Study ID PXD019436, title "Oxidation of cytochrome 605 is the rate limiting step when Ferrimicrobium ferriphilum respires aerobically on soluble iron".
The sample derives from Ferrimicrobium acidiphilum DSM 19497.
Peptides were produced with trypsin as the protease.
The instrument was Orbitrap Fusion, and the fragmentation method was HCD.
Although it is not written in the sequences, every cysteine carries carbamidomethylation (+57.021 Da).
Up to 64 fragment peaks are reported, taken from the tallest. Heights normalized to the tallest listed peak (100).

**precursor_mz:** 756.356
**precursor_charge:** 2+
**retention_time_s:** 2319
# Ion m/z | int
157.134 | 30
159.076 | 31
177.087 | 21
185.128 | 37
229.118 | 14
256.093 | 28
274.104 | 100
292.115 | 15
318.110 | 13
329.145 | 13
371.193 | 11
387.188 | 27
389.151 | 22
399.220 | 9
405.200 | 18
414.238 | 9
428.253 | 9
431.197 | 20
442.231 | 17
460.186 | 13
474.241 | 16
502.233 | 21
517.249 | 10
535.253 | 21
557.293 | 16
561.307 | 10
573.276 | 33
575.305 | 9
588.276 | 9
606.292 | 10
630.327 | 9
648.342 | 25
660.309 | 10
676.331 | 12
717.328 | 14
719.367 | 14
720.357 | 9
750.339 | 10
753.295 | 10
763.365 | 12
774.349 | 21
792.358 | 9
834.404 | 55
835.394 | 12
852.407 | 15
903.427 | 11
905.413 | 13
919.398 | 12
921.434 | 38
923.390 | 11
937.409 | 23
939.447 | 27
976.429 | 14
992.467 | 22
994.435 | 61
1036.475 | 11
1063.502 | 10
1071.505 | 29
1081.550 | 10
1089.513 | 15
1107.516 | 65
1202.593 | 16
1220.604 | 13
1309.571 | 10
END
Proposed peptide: AIMDAASGGYGLIDGT
ID confidence: firm
Alternatives: n/a
Chemical formula: C64H102N16O24S | Share of listed intensity explained: 70% | Bond coverage: 12 of 15 | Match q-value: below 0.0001 | Protein match: Heme-binding protein A (hbpA, A0A0D8FTQ9) | Residues: 310-325 | Taxon: Ferrimicrobium acidiphilum | Order not shown by the fragments: A1-I2, M3-D4, G15-T16
Fragment annotation:
a2: 157.134
y2-H2O: 159.076
y2: 177.087
b2: 185.128
int ID: 229.118
y3-H2O: 274.104
y3: 292.115
y4-H2O: 387.188
int MDAA: 389.151
y4: 405.200
b4: 431.197
a5: 474.241
b5: 502.233
y6-H2O: 557.293
b6: 573.276
y6: 575.305
b7: 660.309
b8: 717.328
y7-H2O: 720.357
b9: 774.349
y9-H2O: 834.404
y9: 852.407
b10-H2O: 919.398
y10-H2O: 921.434
b10: 937.409
y10: 939.447
b11-H2O: 976.429
y11-H2O: 992.467
b11: 994.435
y12-H2O: 1063.502
b12-H2O: 1089.513
b12: 1107.516
b13-H2O: 1202.593
b13: 1220.604
y14-H2O: 1309.571